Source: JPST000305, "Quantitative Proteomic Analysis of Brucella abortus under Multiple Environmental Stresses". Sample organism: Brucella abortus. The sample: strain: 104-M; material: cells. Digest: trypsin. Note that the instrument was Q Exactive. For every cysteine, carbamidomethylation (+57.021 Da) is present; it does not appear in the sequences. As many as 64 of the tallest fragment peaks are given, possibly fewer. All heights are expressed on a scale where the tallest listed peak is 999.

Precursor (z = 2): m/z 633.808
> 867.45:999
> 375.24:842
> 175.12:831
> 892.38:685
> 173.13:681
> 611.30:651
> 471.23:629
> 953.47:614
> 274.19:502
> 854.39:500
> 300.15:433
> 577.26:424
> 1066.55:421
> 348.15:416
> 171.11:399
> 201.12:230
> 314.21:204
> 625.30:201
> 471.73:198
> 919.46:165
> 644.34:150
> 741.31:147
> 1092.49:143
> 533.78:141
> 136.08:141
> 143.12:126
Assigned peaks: internal-TV-CO at 173.13; y1 at 175.12; internal-TV at 201.12; y2 at 274.19; b3 at 348.15; y3 at 375.24; y10 2+ at 577.26; prec-NH3 2+ at 625.30; y6 at 644.34; b8 at 892.38; y8 at 919.46; b10 at 1092.49
Peptide candidates:
* LPDFQPGDTVR and a sodium ion in place of a proton (+21.982 Da), position not fixed by the fragments	90%
Protein's organism: Brucella abortus; Neutral mass: 1265.601 Da